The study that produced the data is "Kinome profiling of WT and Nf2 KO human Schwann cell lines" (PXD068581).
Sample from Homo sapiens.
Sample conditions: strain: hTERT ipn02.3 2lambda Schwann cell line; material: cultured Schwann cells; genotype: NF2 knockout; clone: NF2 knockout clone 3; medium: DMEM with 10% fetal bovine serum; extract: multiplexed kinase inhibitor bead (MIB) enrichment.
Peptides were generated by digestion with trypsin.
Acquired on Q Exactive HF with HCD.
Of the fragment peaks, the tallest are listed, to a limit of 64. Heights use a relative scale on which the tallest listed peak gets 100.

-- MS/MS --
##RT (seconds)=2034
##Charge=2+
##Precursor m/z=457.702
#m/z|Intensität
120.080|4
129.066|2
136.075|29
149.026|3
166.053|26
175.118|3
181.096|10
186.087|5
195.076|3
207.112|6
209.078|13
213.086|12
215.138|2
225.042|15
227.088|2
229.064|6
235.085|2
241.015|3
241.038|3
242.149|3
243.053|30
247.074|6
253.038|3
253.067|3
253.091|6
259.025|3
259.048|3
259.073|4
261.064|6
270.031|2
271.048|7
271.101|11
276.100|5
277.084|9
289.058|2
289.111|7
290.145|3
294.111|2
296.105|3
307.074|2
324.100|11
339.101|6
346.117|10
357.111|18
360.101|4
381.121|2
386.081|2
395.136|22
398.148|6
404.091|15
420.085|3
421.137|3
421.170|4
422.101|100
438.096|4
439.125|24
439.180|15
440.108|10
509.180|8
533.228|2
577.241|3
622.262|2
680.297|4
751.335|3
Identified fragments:
175.118 → y1
290.145 → y2
533.228 → y4
680.297 → y5
751.335 → y6
207.112 → a2
120.080 → imm. F
136.075 → imm. Y
Proposed peptide: YAFQDDR [favoured]
Precursor neutral mass: 913.389 Da